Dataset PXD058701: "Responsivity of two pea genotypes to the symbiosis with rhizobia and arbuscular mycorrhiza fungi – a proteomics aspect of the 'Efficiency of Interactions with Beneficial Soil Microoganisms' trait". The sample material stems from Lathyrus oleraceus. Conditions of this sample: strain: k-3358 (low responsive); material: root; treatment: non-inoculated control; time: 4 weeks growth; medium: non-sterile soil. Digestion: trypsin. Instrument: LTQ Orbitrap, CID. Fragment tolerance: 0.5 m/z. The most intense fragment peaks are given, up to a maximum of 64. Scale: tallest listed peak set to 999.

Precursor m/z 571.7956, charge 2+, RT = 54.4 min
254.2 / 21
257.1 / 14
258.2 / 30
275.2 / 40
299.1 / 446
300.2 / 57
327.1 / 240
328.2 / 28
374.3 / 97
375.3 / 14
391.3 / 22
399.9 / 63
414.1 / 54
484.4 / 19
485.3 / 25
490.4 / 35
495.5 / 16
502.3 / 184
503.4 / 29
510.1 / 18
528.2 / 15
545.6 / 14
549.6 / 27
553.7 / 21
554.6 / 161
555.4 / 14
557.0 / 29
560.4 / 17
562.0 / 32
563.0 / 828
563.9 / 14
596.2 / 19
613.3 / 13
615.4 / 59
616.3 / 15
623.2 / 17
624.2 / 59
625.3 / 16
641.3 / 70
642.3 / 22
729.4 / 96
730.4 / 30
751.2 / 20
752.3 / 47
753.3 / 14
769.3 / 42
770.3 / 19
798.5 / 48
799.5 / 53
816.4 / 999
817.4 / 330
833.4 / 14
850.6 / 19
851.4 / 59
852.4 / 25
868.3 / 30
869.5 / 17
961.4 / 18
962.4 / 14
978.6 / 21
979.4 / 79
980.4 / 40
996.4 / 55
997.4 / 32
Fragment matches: 275.2 y2, 374.3 y3, 502.3 y4, 615.4 y5, 729.4 y6, 816.4 y7, 490.4 y8^2, 327.1 b2, 414.1 b3, 641.3 b5, 769.3 b6, 868.3 b7, 996.4 b8, 258.2 y2-NH3, 485.3 y4-NH3, 798.5 y7-H2O, 799.5 y7-NH3, 624.2 b5-NH3, 752.3 b6-NH3, 851.4 b7-NH3, 978.6 b8-H2O, 299.1 a2, 563.0 p-H2O^2, 375.3 y3+i, 503.4 y4+i, 616.3 y5+i, 625.3 b5-NH3+i, 642.3 b5+i, 730.4 y6+i, 753.3 b6-NH3+i, 770.3 b6+i, 817.4 y7+i, 852.4 b7-NH3+i, 869.5 b7+i, 997.4 b8+i
Potential peptides:
#1 YYSNLQVQK | 0.99
PTMs: none | Molecular formula: C52H79N13O16 | Explained intensity: 83% | Cleavages seen: 8 of 8 | Source protein: Peroxidase (KIW84_014612, A0A9D5GZU2) | Location: 260-268 | Species: Pisum sativum | Order not shown by the fragments: none